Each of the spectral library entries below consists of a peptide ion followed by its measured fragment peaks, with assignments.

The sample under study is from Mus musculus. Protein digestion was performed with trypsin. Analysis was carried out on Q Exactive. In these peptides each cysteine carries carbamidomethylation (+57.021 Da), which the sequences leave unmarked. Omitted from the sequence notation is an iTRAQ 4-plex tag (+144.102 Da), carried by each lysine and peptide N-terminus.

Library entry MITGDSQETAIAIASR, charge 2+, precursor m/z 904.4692
110.07	12.4
136.08	3.6
145.11	26.3 (whole tag)
158.09	2.8 (y1-17)
162.10	2.2
166.06	15.0
175.12	12.6 (y1)
185.13	2.0
207.12	75.1
216.10	2.0
235.12	100.0
245.12	2.4 (y2-17)
248.15	12.0 (a1)
262.15	3.5 (y2)
273.13	5.4
276.15	28.3 (b1)
291.21	4.6
301.13	10.5
308.16	2.9
316.16	2.3 (y3-17)
329.12	1.8
333.19	6.1 (y3)
345.14	6.7 (internal-SQE)
357.21	2.4 (internal-TAIA)
361.24	2.8 (a2)
370.19	4.2
389.23	7.7 (b2)
398.18	11.4
416.19	3.0
423.22	3.3
446.27	3.6 (y4)
472.27	5.8 (b3-18)
482.20	16.8
490.28	2.1 (b3)
492.19	9.7
499.21	2.5
514.28	2.4
517.31	6.4 (y5)
532.29	35.4
542.27	2.1
547.30	2.5 (b4)
560.28	37.9
579.26	22.4
618.24	1.8
630.39	2.4 (y6)
662.33	8.8 (b5)
695.35	14.2
701.43	4.7 (y7)
723.35	6.2
741.35	2.7
749.36	2.0 (b6)
772.31	2.4
802.48	8.8 (y8)
877.42	2.4 (b7)
931.52	4.4 (y9)
1006.46	1.9 (b8)
1059.58	2.7 (y10)
1128.60	2.0 (y11-18)
1146.61	20.9 (y11)
1261.63	2.7 (y12)
1318.66	7.4 (y13)
1419.70	9.1 (y14)
1532.78	5.1 (y15)
1663.83	5.6
Certainty: very high, 99%

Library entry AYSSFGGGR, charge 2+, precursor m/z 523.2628
110.07	16.0
112.09	5.7 (R-17 immonium)
120.08	8.9 (F immonium)
133.04	4.6
136.08	9.0 (Y immonium)
145.11	53.8 (whole tag)
145.11	6.4
158.09	22.4 (y1-17)
163.12	5.1
175.12	44.4 (y1)
188.15	21.7 (a1)
215.11	6.3 (y2-17)
216.15	28.6 (b1)
228.18	4.1
229.13	7.7
230.20	5.7
244.18	7.0
246.16	80.0
258.19	10.9
272.14	8.2 (y3-17)
274.19	7.5
276.17	16.8
291.21	39.0
303.18	4.1
329.16	13.0 (y4-17)
329.23	14.8
346.18	10.7 (y4)
361.18	4.5
379.21	5.7 (b2)
390.28	5.4
400.30	8.0
428.30	16.7
448.23	7.9 (b3-18)
451.25	5.6
454.28	4.1
466.24	5.5 (b3)
476.23	5.7 (y5-17)
493.25	13.8 (y5)
499.34	6.9
504.33	9.5
511.30	21.7
517.25	4.2
535.26	17.6 (b4-18)
547.24	5.2
553.27	6.7 (b4)
580.28	18.9 (y6)
618.28	17.0
619.35	4.9
626.33	7.6
667.32	43.3 (y7)
690.39	10.5
717.35	11.7
737.36	5.2
754.39	5.2
788.39	37.9
800.43	7.2
803.47	11.3
812.37	4.6 (y8-18)
824.41	5.5
830.38	67.4 (y8)
883.40	7.0
900.49	4.8
901.42	100.0
902.41	43.6
Certainty: very high, 99%

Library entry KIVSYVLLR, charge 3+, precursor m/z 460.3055
101.07	14.9
102.06	16.2
110.07	84.1
120.08	91.9
129.07	16.4
136.08	46.9 (Y immonium)
145.11	53.3 (whole tag)
158.09	20.6 (y1-17)
159.09	17.8
173.06	13.4
173.09	14.1
175.12	100.0 (y1)
185.09	11.0
189.09	11.4
195.16	39.2
199.07	27.8
209.16	57.1 (b1^2)
217.08	40.1
227.07	12.8
230.11	18.0
244.18	17.8
246.16	18.2
251.70	33.9
265.21	17.2
265.70	21.8 (b2^2)
271.17	14.5 (y2-17)
273.12	13.9
274.15	16.2
288.08	13.2
291.21	82.5
301.23	29.9
314.10	19.5
315.21	14.9
321.68	35.6
327.13	13.3
330.14	21.1
332.11	54.9
342.09	22.6
348.17	13.7
349.74	12.7 (b4-18^2)
350.17	15.9 (internal-VSY)
358.22	16.2
384.26	10.5 (y3-17)
385.14	18.1
392.26	21.8
401.29	17.5 (y3)
402.25	13.2
420.26	11.5
442.16	18.6
443.23	19.1
446.26	23.5
463.30	16.1
469.24	13.7
500.36	16.0 (y4)
504.76	10.6
515.28	43.1
519.23	31.7
521.31	13.6
533.29	36.6
572.30	17.9
632.32	13.1
663.42	18.2 (y5)
750.45	55.2 (y6)
849.52	14.2 (y7)
Certainty: very high, 99%

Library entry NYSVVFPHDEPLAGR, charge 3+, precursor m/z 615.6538
110.07	37.3 (H immonium)
120.08	88.7 (F immonium)
133.04	10.1
136.08	17.1 (Y immonium)
145.11	29.8 (whole tag)
158.09	8.5 (y1-17)
163.12	9.4
175.12	29.2 (y1)
207.12	9.2
228.18	8.5
229.15	11.6
233.16	11.5
235.12	17.7
253.09	8.0
259.15	13.5 (b1)
273.17	10.6
274.15	17.4
291.21	100.0
344.21	9.5
350.15	8.0 (internal-PHD)
362.25	19.5
379.17	23.0
387.24	36.0
404.30	40.5
424.68	7.7
447.72	21.3 (y8^2)
449.28	17.4
459.24	7.7
461.32	13.7
473.25	13.8
485.32	8.2
491.24	17.8 (b3-18)
496.25	7.7 (y9^2)
503.26	29.7
503.37	11.4
509.25	21.2 (b3)
513.31	41.2 (y5)
536.32	30.8
548.30	16.9
562.37	13.2
574.27	12.6
580.32	8.9 (a4)
590.30	27.6 (b4-18)
600.35	22.1
608.32	42.1 (b4)
635.33	16.2
642.36	33.7 (y6)
647.35	11.6
665.36	20.3
675.31	8.5
687.38	36.9
688.32	14.1
707.39	40.0 (b5)
709.44	11.2
747.42	10.9
757.38	31.9 (y7)
758.40	10.5
778.44	11.2
848.35	11.3
860.39	16.7
894.45	20.7 (y8)
919.38	19.2
991.49	36.2 (y9)
1066.45	11.8
Certainty: very high, 99%

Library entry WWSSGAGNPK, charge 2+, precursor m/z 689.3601
102.06	5.9
110.07	17.1
112.09	5.1
120.08	7.6
136.08	8.4
145.11	52.5 (whole tag)
145.11	5.8
158.09	5.6
159.09	6.4 (W immonium)
163.12	14.4
175.12	52.1
183.08	6.6
188.15	12.2
215.14	11.6
228.18	6.2
232.14	12.6
243.13	6.4
246.16	14.9
247.11	9.7
258.19	12.4
260.14	28.0
266.11	7.6
272.17	20.6
275.10	10.9
291.21	37.5 (y1)
301.20	7.3
331.19	25.0 (b1)
361.18	5.5
372.28	5.0
379.21	8.8
388.19	11.3
388.27	100.0 (y2)
404.14	7.5
445.21	7.6
471.23	18.7
489.24	11.7
498.28	11.3
502.31	5.1 (y3)
517.27	5.0 (b2)
526.28	5.7
559.33	8.3 (y4)
602.33	6.0
641.38	11.4
648.36	6.1
656.87	5.0
657.37	24.8
673.36	6.3
687.39	8.0 (y6)
712.41	21.1
730.39	6.2
771.46	5.4
774.42	10.2 (y7)
825.49	12.0
861.46	18.8 (y8)
926.54	7.4
983.56	12.2
1047.54	22.0 (y9)
1053.59	6.0
1054.60	23.4
1119.52	6.1
1168.61	10.9
1169.62	34.8
1232.61	9.6
1233.61	17.9
Certainty: very high, 99%